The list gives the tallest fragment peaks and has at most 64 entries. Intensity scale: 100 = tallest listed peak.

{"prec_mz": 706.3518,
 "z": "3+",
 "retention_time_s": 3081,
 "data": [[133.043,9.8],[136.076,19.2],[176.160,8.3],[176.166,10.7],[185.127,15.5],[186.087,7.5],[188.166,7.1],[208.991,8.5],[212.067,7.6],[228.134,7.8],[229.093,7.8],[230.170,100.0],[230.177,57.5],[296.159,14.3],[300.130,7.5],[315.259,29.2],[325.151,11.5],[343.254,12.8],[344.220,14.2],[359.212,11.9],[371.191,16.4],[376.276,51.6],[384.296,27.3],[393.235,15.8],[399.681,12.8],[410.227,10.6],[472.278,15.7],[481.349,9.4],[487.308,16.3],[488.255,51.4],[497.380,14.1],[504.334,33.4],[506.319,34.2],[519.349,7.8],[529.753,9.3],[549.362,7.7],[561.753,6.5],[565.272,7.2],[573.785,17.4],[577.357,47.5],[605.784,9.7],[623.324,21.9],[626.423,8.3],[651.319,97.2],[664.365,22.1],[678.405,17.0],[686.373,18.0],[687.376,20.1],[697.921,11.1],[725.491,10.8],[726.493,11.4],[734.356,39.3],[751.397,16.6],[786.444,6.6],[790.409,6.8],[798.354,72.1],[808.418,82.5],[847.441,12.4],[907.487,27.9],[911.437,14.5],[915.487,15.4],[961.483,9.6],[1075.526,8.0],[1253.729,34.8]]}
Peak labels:
376.28 → y1
504.33 → y2
664.37 → y3
751.40 → y4
808.42 → y5
907.49 → y6
359.21 → b1
488.26 → b2
651.32 → b3
798.35 → b4
911.44 → b5
487.31 → y2-NH3
790.41 → y5-H2O
734.36 → b4-CH4SO
847.44 → b5-CH4SO
961.48 → b6-CH4SO
1075.53 → b7-CH4SO
623.32 → a3
186.09 → int NA
228.13 → int LN
229.09 → int NN
300.13 → int NNA
133.04 → immonium C(cam)
136.08 → immonium Y
230.17 → intact tag
Suggested sequence: [TMT6plex]-EEYM[Oxidation]LNNAVGSC[Carbamidomethyl]QK[TMT6plex] - very strong
Molecular formula: C83[13C]8H147N21[15N]2O30S2
Share of listed intensity explained: 55%
Backbone bonds with an ion: 11 of 13
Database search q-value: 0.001
Protein match: 3-hydroxyisobutyryl-CoA hydrolase, mitochondrial (HIBCH, Q6NVY1)
Residues: 120-133
Taxon: Homo sapiens
Precursor neutral mass: 2116.034 Da
Stretches of unproven order: N6-A8

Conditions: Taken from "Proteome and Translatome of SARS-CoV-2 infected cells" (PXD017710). Origin (species): Homo sapiens. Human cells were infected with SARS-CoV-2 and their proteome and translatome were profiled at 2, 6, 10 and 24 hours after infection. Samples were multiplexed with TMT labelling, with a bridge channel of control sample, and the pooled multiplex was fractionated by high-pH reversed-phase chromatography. The sample: run type: fraction series; material: cells; fraction: 3. Peptides were produced with trypsin as the protease. Measured on Q Exactive HF (HCD).